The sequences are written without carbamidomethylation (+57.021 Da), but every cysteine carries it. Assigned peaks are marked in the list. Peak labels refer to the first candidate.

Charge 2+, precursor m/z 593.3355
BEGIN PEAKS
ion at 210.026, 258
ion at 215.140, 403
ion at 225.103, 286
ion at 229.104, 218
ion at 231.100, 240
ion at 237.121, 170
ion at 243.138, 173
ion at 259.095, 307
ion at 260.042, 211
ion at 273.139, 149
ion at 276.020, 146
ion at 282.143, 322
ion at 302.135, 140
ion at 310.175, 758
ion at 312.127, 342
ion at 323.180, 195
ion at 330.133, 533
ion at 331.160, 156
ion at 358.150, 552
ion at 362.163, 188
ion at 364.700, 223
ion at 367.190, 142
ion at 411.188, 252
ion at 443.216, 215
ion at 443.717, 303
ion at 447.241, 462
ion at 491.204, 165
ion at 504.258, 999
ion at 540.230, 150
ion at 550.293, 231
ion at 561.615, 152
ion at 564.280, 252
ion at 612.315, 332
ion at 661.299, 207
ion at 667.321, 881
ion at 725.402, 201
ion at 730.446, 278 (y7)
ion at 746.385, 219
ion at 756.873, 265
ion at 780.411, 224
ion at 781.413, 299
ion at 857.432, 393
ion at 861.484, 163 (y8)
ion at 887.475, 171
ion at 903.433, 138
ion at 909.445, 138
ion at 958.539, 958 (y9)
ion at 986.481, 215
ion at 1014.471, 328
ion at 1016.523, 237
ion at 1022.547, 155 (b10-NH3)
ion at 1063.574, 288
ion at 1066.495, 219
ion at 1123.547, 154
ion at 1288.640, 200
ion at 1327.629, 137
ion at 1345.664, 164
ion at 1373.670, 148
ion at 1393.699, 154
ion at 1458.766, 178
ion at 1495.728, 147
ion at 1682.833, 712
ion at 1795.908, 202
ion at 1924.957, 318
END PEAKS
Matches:
1) NIPMAAQLISK	0.90
Molecular formula: C52H92N14O15S | Theoretical neutral mass: 1184.6587 Da | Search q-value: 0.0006 | Source protein: Protein SOV1, mitochondrial (SOV1, Q04748) | Protein's organism: Saccharomyces cerevisiae | Order taken from the database: N1-I2, A5-K11

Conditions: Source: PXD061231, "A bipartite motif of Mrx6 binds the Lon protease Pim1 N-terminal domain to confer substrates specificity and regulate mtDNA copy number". Derived from Saccharomyces cerevisiae. The peptides come from proteins digested with trypsin. MS/MS acquired on impact II. Fragment peaks have been charge-reduced to 1+ wherever their charge could be determined.